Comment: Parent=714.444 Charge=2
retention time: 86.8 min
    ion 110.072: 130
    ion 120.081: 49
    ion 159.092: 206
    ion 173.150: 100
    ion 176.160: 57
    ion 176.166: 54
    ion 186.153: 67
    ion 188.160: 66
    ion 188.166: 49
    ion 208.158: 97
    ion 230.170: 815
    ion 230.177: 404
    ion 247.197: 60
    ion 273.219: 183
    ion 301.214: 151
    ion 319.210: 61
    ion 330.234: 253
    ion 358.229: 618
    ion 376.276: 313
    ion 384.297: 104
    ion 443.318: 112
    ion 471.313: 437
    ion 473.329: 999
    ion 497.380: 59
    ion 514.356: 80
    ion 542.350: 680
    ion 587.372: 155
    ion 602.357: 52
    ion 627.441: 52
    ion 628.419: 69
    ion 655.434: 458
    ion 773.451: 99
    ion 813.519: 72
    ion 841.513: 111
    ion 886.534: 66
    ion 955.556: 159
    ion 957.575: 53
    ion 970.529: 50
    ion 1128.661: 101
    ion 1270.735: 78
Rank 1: [TMT6plex]-QLALWNPK[TMT6plex] (confident)
Modifications: a TMT 6/10/11-plex tag on the N-terminus and a TMT 6/10/11-plex tag on K8; Chemical formula: C62[13C]8H112N14[15N]2O15; Cleavages seen: 7 of 7; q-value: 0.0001; Protein match: Coronin-1C (CORO1C, Q9ULV4); Location: 244-251; Precursor neutral mass: 1426.873 Da
Annotation: 376.276 y1, 473.329 y2, 587.372 y3, 773.451 y4, 886.534 y5, 957.575 y6, 358.229 b1, 471.313 b2, 542.350 b3, 655.434 b4, 841.513 b5, 955.556 b6, 330.234 a1, 443.318 a2, 514.356 a3, 627.441 a4, 813.519 a5, 159.092 imm(W), 230.170 intact tag

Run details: Sample from Homo sapiens. Methanol/chloroform precipitation, urea lysis, LysC/trypsin digestion, C18 SepPak desalting, TMT labelling, pooling, high-pH reversed-phase fractionation (8 fractions); Q Exactive HF. The sample: run type: fraction series; material: cells; fraction: 8. Digestion: trypsin. Fragmentation by HCD; spectra measured on Q Exactive HF.